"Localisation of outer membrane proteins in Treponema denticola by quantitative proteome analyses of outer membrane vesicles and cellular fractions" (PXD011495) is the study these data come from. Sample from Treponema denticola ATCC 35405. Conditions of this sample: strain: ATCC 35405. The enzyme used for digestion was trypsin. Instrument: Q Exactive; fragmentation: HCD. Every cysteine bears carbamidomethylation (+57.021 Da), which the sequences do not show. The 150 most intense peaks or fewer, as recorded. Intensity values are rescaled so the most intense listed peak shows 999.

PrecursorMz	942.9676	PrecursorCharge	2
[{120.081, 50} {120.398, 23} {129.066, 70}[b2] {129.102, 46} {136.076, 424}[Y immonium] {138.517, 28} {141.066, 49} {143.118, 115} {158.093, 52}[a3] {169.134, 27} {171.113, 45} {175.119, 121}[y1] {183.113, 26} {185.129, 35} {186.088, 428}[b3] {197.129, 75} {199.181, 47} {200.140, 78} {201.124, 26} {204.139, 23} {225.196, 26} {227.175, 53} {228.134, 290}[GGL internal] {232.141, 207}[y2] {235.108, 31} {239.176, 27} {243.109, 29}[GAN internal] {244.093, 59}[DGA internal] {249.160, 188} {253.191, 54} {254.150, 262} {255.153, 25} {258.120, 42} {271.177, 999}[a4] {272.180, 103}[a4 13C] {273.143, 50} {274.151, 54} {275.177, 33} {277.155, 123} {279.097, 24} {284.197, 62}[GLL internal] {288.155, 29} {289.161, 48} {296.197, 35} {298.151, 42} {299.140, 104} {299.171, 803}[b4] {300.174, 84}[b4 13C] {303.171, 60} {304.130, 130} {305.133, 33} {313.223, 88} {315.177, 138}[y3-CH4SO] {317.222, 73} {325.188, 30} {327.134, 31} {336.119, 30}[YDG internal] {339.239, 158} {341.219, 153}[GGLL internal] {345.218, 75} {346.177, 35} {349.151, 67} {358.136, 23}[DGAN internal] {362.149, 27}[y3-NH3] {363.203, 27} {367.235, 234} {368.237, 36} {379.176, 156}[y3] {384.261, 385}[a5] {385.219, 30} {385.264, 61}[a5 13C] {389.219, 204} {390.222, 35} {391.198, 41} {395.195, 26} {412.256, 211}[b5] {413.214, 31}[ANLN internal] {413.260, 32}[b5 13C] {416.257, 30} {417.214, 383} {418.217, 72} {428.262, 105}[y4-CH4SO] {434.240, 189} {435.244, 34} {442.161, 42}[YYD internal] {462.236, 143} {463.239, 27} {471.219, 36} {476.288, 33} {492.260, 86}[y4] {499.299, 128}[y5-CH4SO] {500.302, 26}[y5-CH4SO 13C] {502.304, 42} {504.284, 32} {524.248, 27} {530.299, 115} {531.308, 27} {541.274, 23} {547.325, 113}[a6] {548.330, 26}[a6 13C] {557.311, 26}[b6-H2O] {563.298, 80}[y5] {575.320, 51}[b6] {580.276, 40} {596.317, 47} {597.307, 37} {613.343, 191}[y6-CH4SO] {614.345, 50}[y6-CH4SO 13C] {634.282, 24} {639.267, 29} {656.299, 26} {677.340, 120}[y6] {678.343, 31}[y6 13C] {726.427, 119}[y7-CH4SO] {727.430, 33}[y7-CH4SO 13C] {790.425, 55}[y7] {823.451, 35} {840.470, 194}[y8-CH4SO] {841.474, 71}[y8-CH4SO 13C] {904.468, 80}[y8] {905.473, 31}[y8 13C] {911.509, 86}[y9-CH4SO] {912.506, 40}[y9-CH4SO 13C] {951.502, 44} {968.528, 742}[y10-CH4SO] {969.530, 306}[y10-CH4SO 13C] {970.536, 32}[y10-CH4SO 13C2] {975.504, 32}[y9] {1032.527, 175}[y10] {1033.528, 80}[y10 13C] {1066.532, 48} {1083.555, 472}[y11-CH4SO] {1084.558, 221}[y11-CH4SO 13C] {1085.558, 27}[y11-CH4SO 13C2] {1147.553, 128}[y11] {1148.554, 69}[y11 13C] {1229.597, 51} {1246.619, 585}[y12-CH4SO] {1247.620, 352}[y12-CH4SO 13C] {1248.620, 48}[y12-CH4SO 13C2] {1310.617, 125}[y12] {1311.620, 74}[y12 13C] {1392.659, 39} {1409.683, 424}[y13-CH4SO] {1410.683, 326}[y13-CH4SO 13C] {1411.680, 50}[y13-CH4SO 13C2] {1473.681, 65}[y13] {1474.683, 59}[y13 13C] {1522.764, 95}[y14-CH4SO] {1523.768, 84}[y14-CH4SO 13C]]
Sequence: AGGLLYYDGANLNAIM[Oxidation]GR
Match probability: 99%
Calculated mass: 1883.9200 Da
Error: +0.4 ppm
Cleavages seen: 16 of 17
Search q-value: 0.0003
Protein match: Probable glycine dehydrogenase (decarboxylating) subunit 2 (gcvPB, P62031)
Species: Treponema denticola
Measured neutral mass: 1883.921 Da
Residues whose order the peaks leave open: A1-G2